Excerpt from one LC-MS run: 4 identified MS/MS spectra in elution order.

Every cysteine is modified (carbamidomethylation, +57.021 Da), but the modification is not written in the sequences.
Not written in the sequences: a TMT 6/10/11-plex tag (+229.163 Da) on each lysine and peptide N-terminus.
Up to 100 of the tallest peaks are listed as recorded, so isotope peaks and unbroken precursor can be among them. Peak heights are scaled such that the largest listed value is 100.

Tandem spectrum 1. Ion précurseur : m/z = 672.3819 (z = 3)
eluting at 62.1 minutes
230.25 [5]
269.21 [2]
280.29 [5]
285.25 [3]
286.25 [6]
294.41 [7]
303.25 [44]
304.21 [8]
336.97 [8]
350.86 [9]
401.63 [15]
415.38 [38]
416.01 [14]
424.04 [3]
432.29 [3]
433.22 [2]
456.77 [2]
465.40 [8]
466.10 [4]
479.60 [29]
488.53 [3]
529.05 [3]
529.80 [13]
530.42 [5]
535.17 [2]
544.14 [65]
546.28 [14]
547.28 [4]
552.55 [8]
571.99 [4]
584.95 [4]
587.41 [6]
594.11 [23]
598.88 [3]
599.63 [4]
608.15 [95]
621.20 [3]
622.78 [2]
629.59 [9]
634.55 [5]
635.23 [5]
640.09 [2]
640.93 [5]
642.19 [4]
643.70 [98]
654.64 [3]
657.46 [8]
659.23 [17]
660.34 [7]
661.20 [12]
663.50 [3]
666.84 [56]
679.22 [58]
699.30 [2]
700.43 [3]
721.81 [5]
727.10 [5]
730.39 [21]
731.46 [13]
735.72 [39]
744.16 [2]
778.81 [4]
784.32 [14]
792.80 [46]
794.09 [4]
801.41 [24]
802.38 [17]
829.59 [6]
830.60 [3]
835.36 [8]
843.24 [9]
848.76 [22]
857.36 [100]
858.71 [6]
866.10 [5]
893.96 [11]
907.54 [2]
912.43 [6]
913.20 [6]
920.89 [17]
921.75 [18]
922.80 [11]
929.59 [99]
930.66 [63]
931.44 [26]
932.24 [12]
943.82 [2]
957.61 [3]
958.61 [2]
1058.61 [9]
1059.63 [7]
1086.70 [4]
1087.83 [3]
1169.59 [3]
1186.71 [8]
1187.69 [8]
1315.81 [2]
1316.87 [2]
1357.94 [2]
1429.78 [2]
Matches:
  KLEQEQAALNEQR - very strong
Protein: Uncharacterized protein (PAPYR_7266, A0ABQ8UIT2)
Labelled peaks: 303.25 -> y(2), 350.86 -> b(2)^2, 401.63 -> y(7)^2, 415.38 -> b(3)^2, 432.29 -> y(3), 465.40 -> y(8)^2, 479.60 -> b(4)^2, 529.80 -> y(9)^2, 544.14 -> b(5)^2, 546.28 -> y(4), 547.28 -> y(4) M+1, 587.41 -> b(1), 594.11 -> y(10)^2, 608.15 -> b(6)^2, 643.70 -> b(7)^2, 659.23 -> y(5), 660.34 -> y(5) M+1, 679.22 -> b(8)^2, 700.43 -> b(2), 730.39 -> y(6), 731.46 -> y(6) M+1, 735.72 -> b(9)^2, 792.80 -> b(10)^2, 801.41 -> y(7), 829.59 -> b(3), 830.60 -> b(3) M+1, 857.36 -> b(11)^2, 920.89 -> b(12)^2, 929.59 -> y(8) or a(4), 957.61 -> b(4), 958.61 -> b(4) M+1, 1058.61 -> y(9), 1059.63 -> y(9) M+1, 1086.70 -> b(5), 1087.83 -> b(5) M+1, 1169.59 -> y(10)-17

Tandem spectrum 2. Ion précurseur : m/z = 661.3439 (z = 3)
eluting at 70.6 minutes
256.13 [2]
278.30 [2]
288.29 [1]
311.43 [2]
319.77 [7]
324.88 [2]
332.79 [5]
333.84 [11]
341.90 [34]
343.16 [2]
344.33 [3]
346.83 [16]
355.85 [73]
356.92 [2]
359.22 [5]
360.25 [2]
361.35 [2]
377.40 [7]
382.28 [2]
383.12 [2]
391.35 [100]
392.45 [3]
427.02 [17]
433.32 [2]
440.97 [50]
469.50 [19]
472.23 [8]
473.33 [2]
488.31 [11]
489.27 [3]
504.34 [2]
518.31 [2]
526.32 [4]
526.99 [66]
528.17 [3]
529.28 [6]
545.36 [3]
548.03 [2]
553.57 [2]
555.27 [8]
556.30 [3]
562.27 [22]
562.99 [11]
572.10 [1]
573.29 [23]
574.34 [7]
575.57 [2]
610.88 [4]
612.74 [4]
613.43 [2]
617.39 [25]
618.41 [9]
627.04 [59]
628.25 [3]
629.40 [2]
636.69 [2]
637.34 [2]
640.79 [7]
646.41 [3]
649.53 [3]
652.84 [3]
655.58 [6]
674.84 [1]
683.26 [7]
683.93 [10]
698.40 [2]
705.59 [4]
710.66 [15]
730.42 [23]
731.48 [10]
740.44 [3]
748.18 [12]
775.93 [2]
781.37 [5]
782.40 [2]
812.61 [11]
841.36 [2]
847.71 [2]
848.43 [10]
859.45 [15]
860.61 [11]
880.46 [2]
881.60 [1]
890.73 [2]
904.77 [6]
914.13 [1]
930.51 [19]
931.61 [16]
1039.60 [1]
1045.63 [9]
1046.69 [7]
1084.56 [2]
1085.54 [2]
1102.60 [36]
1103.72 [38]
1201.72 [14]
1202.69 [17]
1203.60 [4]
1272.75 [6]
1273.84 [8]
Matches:
  NQTHAVGDAEIEEAIR - very strong
Protein: Arsenite methyltransferase (PAPYR_6075, A0ABQ8UL97)
Labelled peaks: 344.33 -> b(1), 355.85 -> b(4)^2, 359.22 -> y(3), 391.35 -> b(5)^2, 440.97 -> b(6)^2, 469.50 -> b(7)^2, 472.23 -> b(2), 473.33 -> b(2) M+1, 488.31 -> y(4), 489.27 -> y(4) M+1, 526.99 -> b(8)^2, 545.36 -> a(3), 555.27 -> b(3)-18, 562.27 -> b(9)^2, 573.29 -> b(3), 574.34 -> b(3) M+1, 617.39 -> y(5), 618.41 -> y(5) M+1, 627.04 -> b(10)^2, 705.59 -> y(13)^2, 730.42 -> y(6), 731.48 -> y(6) M+1, 748.18 -> b(12)^2, 781.37 -> b(5), 782.40 -> b(5) M+1, 812.61 -> b(13)^2, 859.45 -> y(7), 930.51 -> y(8), 1045.63 -> y(9), 1046.69 -> y(9) M+1, 1102.60 -> y(10), 1201.72 -> y(11), 1272.75 -> y(12)

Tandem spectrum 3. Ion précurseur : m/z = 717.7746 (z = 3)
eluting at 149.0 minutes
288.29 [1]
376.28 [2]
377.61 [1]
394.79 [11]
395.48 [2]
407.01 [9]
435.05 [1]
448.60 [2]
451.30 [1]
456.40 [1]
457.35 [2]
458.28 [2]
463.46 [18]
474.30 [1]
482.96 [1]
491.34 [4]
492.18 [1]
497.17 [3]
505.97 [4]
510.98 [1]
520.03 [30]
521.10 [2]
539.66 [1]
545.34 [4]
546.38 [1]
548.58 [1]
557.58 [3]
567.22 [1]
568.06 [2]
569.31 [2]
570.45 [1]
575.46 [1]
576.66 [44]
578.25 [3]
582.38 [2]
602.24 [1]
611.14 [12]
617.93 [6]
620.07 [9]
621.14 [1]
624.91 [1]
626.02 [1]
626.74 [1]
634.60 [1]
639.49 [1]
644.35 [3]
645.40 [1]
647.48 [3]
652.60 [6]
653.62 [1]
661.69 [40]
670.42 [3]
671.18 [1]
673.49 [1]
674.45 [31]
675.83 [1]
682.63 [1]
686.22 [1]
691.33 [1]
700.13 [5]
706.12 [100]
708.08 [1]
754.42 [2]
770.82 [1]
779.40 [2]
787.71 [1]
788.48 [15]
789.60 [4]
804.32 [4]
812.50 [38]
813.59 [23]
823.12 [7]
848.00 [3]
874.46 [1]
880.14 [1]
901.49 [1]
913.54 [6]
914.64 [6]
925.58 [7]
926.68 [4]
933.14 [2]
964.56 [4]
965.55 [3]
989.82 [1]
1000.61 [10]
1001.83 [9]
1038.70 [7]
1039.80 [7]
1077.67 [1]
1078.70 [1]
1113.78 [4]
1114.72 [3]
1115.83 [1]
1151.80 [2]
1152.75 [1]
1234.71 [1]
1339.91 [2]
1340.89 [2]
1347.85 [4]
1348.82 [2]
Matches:
  LLIGQNGLLSTPAVSAVIR - strong
Protein: phosphoglucomutase (alpha-D-glucose-1,6-bisphosphate-dependent) (PAPYR_7324, A0ABQ8UIK5)
Labelled peaks: 407.01 -> y(8)^2, 458.28 -> y(4), 463.46 -> b(7)^2, 520.03 -> b(8)^2, 545.34 -> y(5), 546.38 -> y(5) M+1, 557.58 -> y(11)^2, 569.31 -> b(3), 570.45 -> b(3) M+1, 576.66 -> b(9)^2, 611.14 -> b(10)-18^2, 620.07 -> b(10)^2, 644.35 -> y(6), 645.40 -> y(6) M+1, 661.69 -> b(11)-18^2, 670.42 -> b(11)^2, 812.50 -> y(8), 813.59 -> y(8) M+1, 913.54 -> y(9), 925.58 -> b(7), 926.68 -> b(7) M+1, 1000.61 -> y(10), 1038.70 -> b(8), 1113.78 -> y(11), 1114.72 -> y(11) M+1, 1339.91 -> b(11)

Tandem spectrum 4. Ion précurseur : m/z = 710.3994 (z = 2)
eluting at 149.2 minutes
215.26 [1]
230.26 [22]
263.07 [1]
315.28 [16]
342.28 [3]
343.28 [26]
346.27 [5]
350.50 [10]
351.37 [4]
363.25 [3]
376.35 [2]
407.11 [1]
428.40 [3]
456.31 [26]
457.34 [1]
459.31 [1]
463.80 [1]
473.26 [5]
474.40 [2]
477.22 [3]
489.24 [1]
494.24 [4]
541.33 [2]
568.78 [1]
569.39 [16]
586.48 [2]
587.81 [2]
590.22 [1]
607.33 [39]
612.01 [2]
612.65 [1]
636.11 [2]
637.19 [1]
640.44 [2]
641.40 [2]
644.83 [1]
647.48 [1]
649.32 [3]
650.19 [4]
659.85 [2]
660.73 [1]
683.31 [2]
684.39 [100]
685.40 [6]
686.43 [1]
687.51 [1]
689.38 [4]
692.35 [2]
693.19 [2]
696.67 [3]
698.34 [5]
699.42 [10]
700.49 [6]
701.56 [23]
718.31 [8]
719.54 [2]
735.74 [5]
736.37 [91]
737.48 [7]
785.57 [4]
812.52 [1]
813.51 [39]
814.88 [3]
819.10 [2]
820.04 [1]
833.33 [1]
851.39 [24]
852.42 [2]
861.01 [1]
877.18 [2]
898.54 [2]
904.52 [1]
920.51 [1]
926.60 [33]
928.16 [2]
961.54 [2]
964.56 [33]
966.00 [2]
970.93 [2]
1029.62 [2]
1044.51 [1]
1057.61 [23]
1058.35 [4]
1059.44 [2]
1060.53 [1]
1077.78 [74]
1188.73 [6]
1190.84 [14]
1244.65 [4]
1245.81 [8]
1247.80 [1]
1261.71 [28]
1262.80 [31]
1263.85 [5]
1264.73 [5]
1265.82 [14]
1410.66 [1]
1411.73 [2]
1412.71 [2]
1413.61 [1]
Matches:
  ILLDELMMGR - very strong
Protein: Peptidase M8 (PAPYR_7161, A0ABQ8UJ98)
Labelled peaks: 315.28 -> a(1), 343.28 -> b(1), 346.27 -> y(3)-17, 363.25 -> y(3), 428.40 -> a(2), 456.31 -> b(2), 457.34 -> b(2) M+1, 477.22 -> y(4)-17, 494.24 -> y(4), 569.39 -> b(3), 607.33 -> y(5), 684.39 -> b(4), 685.40 -> b(4) M+1, 701.56 -> parent-18^2, 718.31 -> y(6)-18, 736.37 -> y(6), 737.48 -> y(6) M+1, 785.57 -> a(5), 813.51 -> b(5), 851.39 -> y(7), 852.42 -> y(7) M+1, 926.60 -> b(6), 964.56 -> y(8), 1057.61 -> b(7), 1077.78 -> y(9), 1188.73 -> b(8), 1245.81 -> b(9)

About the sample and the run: Biological source: Paratrimastix pyriformis. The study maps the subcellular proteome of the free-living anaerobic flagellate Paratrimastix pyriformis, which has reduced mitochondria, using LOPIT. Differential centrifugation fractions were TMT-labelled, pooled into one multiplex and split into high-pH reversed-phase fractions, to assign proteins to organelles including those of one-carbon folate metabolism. Sample details: material: cells; tmt channels: differential centrifugation subcellular fractions (LOPIT). The proteins were cleaved with trypsin. Instrument and fragmentation method: Orbitrap Fusion, CID. Fragments were measured at unit resolution, so match them within 0.5 m/z.